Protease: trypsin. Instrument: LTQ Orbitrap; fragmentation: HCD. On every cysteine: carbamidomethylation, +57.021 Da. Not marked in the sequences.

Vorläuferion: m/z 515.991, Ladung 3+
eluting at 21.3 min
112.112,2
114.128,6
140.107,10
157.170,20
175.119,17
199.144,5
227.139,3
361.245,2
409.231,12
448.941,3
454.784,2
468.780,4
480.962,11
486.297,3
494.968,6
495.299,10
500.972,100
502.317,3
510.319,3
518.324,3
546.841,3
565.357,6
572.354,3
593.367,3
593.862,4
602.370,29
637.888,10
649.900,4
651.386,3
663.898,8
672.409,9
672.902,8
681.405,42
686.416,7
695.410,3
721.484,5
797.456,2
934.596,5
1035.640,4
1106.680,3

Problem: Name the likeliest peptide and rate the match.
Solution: [Dimethyl]-K[Dimethyl]SAPATGGVK[Dimethyl]K[Dimethyl]PHR
Confidence in the match: 90%

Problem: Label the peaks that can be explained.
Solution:
157.170,a1+
175.119,y1+
361.245,y5++
409.231,y3+
510.319,parent-NH3+++
518.324,y9++
565.357,y4+
593.367,y11-H2O++
593.862,y11-NH3++
602.370,y11++
637.888,y12++
651.386,b7-H2O+
681.405,y13++
721.484,y5+
934.596,y8+
1035.640,y9+
1106.680,y10+

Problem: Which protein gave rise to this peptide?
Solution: Histone H3.1 (H3c1, P68433), residues 28 to 41; number of other genes with the same peptide: 5.

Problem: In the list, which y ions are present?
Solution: y1, y3, y4, y5, y8, y9, y10, y11, y12 and y13.

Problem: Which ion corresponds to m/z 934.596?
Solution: Ion: y8+. m/z: 934.596. Corresponds to the last 8 residues (GGVKKPHR), charge 1+.

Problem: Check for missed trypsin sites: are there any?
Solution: None present.